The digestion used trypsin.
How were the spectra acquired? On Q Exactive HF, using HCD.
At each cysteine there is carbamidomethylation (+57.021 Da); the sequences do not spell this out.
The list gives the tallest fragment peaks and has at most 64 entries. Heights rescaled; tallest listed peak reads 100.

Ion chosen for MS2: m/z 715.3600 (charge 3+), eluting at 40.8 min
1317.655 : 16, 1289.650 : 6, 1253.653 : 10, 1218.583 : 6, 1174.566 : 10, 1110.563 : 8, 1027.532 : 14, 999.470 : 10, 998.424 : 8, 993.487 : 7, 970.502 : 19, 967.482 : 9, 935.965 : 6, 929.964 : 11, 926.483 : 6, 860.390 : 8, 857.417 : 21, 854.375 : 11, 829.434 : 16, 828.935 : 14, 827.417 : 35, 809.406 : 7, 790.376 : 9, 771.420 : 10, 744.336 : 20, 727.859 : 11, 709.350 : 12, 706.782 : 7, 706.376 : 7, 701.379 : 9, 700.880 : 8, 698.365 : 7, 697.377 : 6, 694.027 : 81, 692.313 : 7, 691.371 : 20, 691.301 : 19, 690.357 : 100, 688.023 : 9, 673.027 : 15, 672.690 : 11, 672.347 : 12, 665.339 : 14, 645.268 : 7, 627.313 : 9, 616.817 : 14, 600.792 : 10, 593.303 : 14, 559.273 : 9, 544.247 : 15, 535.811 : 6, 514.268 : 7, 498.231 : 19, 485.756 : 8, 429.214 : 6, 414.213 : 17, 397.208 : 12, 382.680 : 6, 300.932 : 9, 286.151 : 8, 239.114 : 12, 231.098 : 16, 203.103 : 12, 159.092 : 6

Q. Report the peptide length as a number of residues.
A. 19 residues in total.

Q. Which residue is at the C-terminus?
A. K = lysine.

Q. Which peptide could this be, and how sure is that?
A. ERPDM(+15.99)VLIM(+15.99)TVHPGFGGQK
P(correct): 99%

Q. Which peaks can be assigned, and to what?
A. b(2) (286.151), y(8)^2 (414.213), b(7)^2 (429.214), b(8)^2 (485.756), b(4) (498.231), y(10)^2 (514.268), b(9)^2 (559.273), y(6) (593.303), b(10)-H2O^2 (600.792), b(5) (645.268), y(18)^3 (672.347), y(7) (690.357), precursor-CH4SO^3 (694.027), precursor-H2O^3 (709.350), b(12)^2 (727.859), b(6) (744.336), y(8) (827.417), b(7) (857.417), y(9) (926.483), y(17)^2 (929.964), b(8) (970.502), y(10) (1027.532), y(11)-CH4SO (1110.563), y(11) (1174.566), b(10) (1218.583), b(11)-CH4SO (1253.653), b(11) (1317.655)